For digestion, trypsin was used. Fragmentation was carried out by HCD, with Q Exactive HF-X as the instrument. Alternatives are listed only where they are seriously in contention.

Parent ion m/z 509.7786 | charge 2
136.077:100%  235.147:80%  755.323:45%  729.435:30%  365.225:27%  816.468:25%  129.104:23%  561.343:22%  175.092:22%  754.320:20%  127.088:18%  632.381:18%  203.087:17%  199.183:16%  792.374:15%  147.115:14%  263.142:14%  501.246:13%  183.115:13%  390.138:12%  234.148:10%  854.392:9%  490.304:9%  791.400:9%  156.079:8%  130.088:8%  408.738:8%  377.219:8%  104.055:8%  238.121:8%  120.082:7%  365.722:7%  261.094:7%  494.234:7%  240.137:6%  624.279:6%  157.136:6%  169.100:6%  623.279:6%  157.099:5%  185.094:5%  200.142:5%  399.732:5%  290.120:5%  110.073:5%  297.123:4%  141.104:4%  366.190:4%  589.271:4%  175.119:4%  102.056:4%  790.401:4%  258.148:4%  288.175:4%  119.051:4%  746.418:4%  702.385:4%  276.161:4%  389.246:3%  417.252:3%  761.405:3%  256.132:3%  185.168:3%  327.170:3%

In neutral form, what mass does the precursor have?
(m/z − 1.00728) × 2 = 1017.543 Da.

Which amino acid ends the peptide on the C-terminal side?
Arginine, symbol R.

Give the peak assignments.
175.12 is y1+ | 377.22 is y3+ | 490.30 is y4+ | 561.34 is y5+ | 632.38 is y6+ | 729.44 is y7+ | 365.23 is y7++ | 816.47 is y8+ | 408.74 is y8++ | 203.09 is b2+ | 290.12 is b3+ | 399.73 is y8-H2O++ | 175.09 is a2+ | 238.12 is SPA-H2O internal | 240.14 is PAA internal | 256.13 is SPA internal | 327.17 is SPAA internal | 104.06 is M immonium

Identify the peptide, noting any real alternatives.
AMSPAAITTR, 99%

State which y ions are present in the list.
y1, y3, y4, y5, y6, y7 and y8.

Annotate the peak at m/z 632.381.
Identity of m/z 632.381: y6+ - the last 6 residues (AAITTR), charge 1+.

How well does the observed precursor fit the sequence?
The calculated m/z equals 509.7711; accordingly, the error equals +14.6 ppm.